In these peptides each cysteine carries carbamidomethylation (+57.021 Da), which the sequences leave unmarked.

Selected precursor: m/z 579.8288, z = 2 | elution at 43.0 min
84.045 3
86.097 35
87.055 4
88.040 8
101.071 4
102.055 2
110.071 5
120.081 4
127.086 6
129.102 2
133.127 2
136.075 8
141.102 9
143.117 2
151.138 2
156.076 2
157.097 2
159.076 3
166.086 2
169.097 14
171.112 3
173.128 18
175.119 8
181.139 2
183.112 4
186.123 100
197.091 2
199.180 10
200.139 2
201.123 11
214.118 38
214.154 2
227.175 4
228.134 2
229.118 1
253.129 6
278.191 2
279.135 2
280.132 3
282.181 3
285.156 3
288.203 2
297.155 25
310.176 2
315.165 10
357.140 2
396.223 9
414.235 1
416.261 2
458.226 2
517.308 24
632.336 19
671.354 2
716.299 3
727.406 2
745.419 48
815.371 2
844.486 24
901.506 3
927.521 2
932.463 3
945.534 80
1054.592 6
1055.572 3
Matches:
1) NVTVLDTQIR 99%
Modified residues: none; Calculated monoisotopic mass: 1157.6404 Da; Precursor mass error: +2.3 ppm; Backbone bonds with an ion: 8 of 9; From protein: Myoferlin (MYOF, Q9NZM1); Protein positions: 714-723; Observed mass: 1157.643 Da; Residues the ladder does not order: N1-V2
Peak labels:
84.045 Q-NH3 immonium
86.097 L/I immonium
87.055 a1
88.040 D immonium
101.071 Q immonium
173.128 int. VT-CO
175.119 y1
183.112 int. VT-H2O
186.123 a2
197.091 b2-NH3
201.123 int. VT
214.118 b2
229.118 int. LD
288.203 y2
297.155 b3-H2O
315.165 b3
396.223 b4-H2O
414.235 b4
416.261 y3
458.226 int. LDTQ
517.308 y4
632.336 y5
727.406 y6-H2O
745.419 y6
844.486 y7
927.521 y8-H2O
945.534 y8

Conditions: Sample: Homo sapiens. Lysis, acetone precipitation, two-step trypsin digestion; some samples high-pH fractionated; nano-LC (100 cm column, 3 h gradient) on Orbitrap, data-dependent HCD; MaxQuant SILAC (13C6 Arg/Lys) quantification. Sample conditions: strain: HCA2-hTert; material: primary fibroblasts; genotype: ATG5 knockout; treatment: heavy SILAC labeling (13C6 Arg, 13C6 Lys); time: 4 days of labeling; medium: SILAC MEM with 15% dialyzed FBS; setting: confluent quiescent culture; fraction: 3. Precursors were fragmented using HCD.